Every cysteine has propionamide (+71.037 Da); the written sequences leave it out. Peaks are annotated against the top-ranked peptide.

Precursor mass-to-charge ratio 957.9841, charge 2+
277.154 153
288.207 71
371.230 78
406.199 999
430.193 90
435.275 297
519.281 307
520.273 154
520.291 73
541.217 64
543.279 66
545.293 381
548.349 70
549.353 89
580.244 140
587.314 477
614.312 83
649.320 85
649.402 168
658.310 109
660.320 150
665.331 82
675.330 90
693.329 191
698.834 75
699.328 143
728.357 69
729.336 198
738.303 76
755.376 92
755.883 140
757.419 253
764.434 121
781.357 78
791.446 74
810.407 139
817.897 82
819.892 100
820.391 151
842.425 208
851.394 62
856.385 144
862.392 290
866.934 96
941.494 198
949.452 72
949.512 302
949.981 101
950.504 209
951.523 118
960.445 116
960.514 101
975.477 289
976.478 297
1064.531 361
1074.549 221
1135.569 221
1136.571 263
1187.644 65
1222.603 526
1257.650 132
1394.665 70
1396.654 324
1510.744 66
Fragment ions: 406.199 -> b3+; 1222.603 -> y11+; 1064.531 -> y9+; 1396.654 -> y12+; 519.281 -> b4+; 949.512 -> y8+; 435.275 -> y3+; 1136.571 -> y10+ isotope; 1135.569 -> y10+; 693.329 -> b5+; 649.402 -> y5+; 277.154 -> b2+; 820.391 -> y14++ isotope; 755.883 -> y13++ isotope; 764.434 -> y6+; 819.892 -> y14++; 755.376 -> y13++; 675.330 -> b5-H2O+; 665.331 -> a5+; 698.834 -> y12++; 949.452 -> parent-NH3++; 288.207 -> y2+; 548.349 -> y4+; 851.394 -> b7+
Hits:
1. YLEICSADGQDTLFLR (90%)
Chemical formula: C84H131N21O28S; Theoretical neutral mass: 1913.9193 Da; Precursor error: +17.9 ppm; Explained intensity: 47%; Bonds covered: 12 of 15; Order taken from the database: Y1-L2, G9-Q10, L15-R16
Likely also present: VGTYVEVDM[+15.9949]FGLPVDTR, charge 2, m/z 957.47; its peaks: 520.273 -> b5+; 587.314 -> y5+; 649.320 -> b6+; 757.419 -> y7+; 1394.665 -> y12+

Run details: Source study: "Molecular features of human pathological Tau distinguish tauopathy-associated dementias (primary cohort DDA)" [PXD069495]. The biological material was derived from Homo sapiens. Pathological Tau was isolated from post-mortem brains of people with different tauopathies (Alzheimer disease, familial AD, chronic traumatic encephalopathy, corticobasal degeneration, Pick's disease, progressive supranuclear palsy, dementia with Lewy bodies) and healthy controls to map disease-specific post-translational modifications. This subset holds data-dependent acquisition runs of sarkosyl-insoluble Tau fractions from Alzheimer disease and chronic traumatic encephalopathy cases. Proteins were proteolysed with trypsin. Note that the instrument was timsTOF Pro.